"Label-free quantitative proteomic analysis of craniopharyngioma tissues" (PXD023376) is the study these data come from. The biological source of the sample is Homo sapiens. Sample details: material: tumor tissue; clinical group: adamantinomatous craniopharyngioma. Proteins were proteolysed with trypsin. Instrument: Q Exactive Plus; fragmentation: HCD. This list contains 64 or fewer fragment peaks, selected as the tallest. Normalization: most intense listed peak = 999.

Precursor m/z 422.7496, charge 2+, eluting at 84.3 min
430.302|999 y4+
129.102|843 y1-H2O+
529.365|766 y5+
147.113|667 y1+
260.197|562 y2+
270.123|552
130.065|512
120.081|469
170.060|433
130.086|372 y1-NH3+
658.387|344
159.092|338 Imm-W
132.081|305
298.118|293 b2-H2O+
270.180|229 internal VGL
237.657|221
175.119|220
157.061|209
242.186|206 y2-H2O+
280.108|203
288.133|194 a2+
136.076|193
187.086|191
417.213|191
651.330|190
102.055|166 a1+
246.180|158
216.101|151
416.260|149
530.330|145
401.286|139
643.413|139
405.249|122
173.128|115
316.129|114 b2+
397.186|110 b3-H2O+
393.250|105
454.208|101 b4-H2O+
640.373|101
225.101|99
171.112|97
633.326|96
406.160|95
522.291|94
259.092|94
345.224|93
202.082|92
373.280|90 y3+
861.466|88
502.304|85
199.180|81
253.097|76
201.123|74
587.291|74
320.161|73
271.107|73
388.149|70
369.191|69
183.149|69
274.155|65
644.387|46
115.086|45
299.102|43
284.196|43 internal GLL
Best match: EWVGLLK 0.99
Modified residues: none | Chemical formula: C41H65N9O10 | Calculated monoisotopic mass: 843.4854 Da | Precursor mass error: -0.9 ppm | Matched intensity: 45% | Bonds covered: 5 of 6 | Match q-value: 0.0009 | Protein match: Extracellular sulfatase Sulf-2 (SULF2, Q8IWU5) | Protein positions: 159-165 | Protein's organism: Homo sapiens | Precursor neutral mass: 843.485 Da | Order not shown by the fragments: E1-W2